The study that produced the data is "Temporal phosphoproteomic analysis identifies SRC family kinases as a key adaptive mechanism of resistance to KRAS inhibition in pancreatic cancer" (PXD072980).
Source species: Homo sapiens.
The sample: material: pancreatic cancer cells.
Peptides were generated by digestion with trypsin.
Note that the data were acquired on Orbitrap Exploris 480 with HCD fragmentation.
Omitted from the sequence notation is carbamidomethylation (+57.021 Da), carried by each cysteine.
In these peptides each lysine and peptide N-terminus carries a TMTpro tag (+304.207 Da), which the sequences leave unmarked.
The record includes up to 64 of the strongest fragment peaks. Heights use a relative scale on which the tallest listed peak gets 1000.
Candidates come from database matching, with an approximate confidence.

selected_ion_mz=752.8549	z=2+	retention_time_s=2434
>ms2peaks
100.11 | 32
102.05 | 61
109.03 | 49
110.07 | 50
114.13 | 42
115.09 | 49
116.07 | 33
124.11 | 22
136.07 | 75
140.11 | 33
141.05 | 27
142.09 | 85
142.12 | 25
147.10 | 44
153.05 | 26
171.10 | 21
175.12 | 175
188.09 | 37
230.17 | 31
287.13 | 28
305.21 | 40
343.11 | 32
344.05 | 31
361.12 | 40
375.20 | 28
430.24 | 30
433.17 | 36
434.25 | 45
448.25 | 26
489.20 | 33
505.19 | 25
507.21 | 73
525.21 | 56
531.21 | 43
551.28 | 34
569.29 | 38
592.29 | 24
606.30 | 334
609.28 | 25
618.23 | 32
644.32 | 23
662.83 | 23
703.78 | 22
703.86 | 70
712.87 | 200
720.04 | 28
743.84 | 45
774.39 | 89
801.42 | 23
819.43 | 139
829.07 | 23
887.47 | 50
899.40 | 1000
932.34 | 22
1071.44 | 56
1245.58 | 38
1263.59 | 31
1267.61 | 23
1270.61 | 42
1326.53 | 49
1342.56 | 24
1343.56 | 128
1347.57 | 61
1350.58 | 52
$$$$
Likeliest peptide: EGDPAIY(+79.97)AER
How sure: secure
Also possible: none found
Error: +1.4 ppm | Intensity explained: 52% | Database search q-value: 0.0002 | Source protein: Testin (TES, Q9UGI8) | Species: Homo sapiens | Precursor neutral mass: 1503.695 Da | Residues the ladder does not order: G2-D3, P4-A5, A8-E9
Peak annotations: 175.12 (y1); 375.20 (y3); 618.23 (y4); 899.40 (y7); 1071.44 (y9); 434.25 (b1); 606.30 (b3); 774.39 (b5); 887.47 (b6); 287.13 (y2-NH3); 703.86 (precursor-H3PO4++); 743.84 (precursor-H2O++); 525.21 (internal PAIY(+79.97)); 102.05 (Imm-E); 136.07 (Imm-Y); 305.21 (whole tag)